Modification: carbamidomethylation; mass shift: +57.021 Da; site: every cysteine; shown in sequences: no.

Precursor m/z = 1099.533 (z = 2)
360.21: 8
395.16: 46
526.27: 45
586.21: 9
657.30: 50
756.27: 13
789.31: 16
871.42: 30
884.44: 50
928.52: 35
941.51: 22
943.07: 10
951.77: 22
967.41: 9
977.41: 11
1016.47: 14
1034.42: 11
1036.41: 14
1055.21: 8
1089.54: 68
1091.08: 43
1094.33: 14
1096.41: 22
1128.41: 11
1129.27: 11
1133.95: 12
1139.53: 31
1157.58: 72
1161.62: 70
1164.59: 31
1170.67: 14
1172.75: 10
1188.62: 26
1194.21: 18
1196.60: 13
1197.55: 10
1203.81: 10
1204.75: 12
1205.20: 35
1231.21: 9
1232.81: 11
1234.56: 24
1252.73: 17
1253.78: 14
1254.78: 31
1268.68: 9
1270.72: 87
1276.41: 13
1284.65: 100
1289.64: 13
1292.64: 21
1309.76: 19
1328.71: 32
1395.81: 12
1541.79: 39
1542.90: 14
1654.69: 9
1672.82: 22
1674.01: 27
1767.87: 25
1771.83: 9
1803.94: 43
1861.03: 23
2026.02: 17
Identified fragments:
- 395.16: y3
- 526.27: y4
- 657.30: y5
- 756.27: y6
- 871.42: y7
- 928.52: y8
- 943.07: y17++
- 1139.53: b11-H2O
- 1157.58: b11
- 1170.67: y10
- 1252.73: b12-H2O
- 1253.78: b12-H2O isotope
- 1270.72: b12
- 1284.65: y11
- 1309.76: b13-H2O
- 1541.79: b15
- 1542.90: b15 isotope
- 1672.82: b16
- 1674.01: b16 isotope
- 1771.83: y16
- 1803.94: b17
- 1861.03: b18
Match: TVILSGLTENELGDVMMGYR, near certain
Formula: C94H156N24O32S2
Calculated mass: 2197.0759 Da
Intensity explained: 48%
Bond coverage: 12 of 19
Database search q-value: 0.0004
Observed mass: 2197.051 Da

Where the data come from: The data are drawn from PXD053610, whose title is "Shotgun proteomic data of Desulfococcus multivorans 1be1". Derived from Desulfococcus multivorans DSM 2059. Digest: trypsin. Which instrument? Bruker Daltonics amaZon series. The fragment scans are low resolution (about ±0.5 m/z).